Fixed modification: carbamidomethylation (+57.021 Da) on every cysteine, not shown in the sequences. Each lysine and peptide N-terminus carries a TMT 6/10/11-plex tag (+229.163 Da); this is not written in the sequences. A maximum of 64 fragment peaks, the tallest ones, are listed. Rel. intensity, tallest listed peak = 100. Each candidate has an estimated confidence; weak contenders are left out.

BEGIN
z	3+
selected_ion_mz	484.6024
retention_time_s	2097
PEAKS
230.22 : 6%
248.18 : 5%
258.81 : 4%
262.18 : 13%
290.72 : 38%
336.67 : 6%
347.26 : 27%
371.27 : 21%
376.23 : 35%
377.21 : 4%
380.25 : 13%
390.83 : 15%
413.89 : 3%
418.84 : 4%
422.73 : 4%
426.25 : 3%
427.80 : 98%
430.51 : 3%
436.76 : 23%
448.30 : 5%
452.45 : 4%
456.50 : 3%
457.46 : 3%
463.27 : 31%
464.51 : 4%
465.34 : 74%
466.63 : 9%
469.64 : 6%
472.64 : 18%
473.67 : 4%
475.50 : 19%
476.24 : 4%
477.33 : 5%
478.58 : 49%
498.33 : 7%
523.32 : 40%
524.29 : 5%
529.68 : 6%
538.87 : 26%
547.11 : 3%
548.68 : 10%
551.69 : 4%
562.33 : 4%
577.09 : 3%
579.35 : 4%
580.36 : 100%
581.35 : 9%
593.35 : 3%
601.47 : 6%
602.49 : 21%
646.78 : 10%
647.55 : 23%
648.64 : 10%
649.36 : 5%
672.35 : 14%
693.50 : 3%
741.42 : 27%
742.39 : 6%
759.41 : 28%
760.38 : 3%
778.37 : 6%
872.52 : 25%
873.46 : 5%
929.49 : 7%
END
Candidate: NQEASLGM[Oxidation]K
Conf.: confident
Formula: C55[13C]8H108N14[15N]2O20S | Mass error: -0.1 ppm | Share of listed intensity explained: 73% | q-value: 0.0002 | From protein: SPATS2-like protein (SPATS2L, Q9NUQ6) | Position in protein: 489-497 | Organism: Homo sapiens | Precursor neutral mass: 1450.785 Da
Fragment ions: y2^2 = 262.18; y3^2 = 290.72; b4^2 = 336.67; y4^2 = 347.26; b5-H2O^2 = 371.27; y1 = 376.23; y1 M+1 = 377.21; b5^2 = 380.25; y5^2 = 390.83; y6^2 = 426.25; b6-H2O^2 = 427.80; b6^2 = 436.76; b7^2 = 465.34; parent-H2O^3 = 478.58; y2 = 523.32; y2 M+1 = 524.29; b8^2 = 538.87; y3-H2O = 562.33; y3 = 580.36; y3 M+1 = 581.35; b3 = 601.47; b4 = 672.35; y4 = 693.50; b5-H2O = 741.42; b5 = 759.41; b5 M+1 = 760.38; b6 = 872.52; b6 M+1 = 873.46; b7 = 929.49

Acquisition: Taxon: Homo sapiens. Sample conditions: fraction: 17. Proteins were proteolysed with trypsin. MS/MS on Orbitrap Fusion Lumos, fragmentation by CID. Fragment m/z values are accurate only to about 0.5.